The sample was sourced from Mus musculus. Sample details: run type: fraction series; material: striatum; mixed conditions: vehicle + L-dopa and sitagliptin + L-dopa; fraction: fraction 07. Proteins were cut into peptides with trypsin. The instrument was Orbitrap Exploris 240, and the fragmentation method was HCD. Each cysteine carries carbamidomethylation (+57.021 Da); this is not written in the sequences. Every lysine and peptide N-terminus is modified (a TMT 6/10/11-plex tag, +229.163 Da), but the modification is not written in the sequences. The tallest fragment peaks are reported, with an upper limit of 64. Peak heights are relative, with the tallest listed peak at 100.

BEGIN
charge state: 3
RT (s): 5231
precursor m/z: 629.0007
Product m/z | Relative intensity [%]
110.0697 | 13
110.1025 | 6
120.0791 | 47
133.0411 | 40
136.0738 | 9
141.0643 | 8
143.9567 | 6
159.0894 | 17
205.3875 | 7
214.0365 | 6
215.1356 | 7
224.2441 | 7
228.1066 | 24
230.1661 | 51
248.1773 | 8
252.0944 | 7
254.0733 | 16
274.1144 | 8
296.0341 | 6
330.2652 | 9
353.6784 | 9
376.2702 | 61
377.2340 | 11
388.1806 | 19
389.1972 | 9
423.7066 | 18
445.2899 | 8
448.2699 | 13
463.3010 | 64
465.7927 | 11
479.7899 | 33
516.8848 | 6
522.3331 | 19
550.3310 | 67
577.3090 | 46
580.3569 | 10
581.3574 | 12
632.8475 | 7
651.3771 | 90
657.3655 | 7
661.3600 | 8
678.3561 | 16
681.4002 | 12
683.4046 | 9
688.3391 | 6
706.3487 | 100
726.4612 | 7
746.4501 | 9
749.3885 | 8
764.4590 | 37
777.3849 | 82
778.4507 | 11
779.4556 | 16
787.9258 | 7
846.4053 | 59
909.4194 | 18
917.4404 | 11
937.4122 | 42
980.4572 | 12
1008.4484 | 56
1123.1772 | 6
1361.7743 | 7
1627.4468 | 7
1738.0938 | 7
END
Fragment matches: 376.2702 -> y1 | 463.3010 -> y2 | 550.3310 -> y3 | 651.3771 -> y4 | 764.4590 -> y5 | 377.2340 -> b1 | 448.2699 -> b2 | 577.3090 -> b3 | 706.3487 -> b4 | 777.3849 -> b5 | 937.4122 -> b6 | 1008.4484 -> b7 | 445.2899 -> y2-H2O | 746.4501 -> y5-H2O | 688.3391 -> b4-H2O | 678.3561 -> a4 | 749.3885 -> a5 | 909.4194 -> a6 | 980.4572 -> a7 | 215.1356 -> int LT | 389.1972 -> int LTSS | 120.0791 -> immonium F | 133.0411 -> immonium C(cam) | 230.1661 -> tag ion
Candidates, best first:
1) FAEEACALLTSSK (prob. 99%)
Theoretical neutral mass: 1884.0068 Da
Intensity explained: 66%
Species: Mus musculus
Stretches of unproven order: none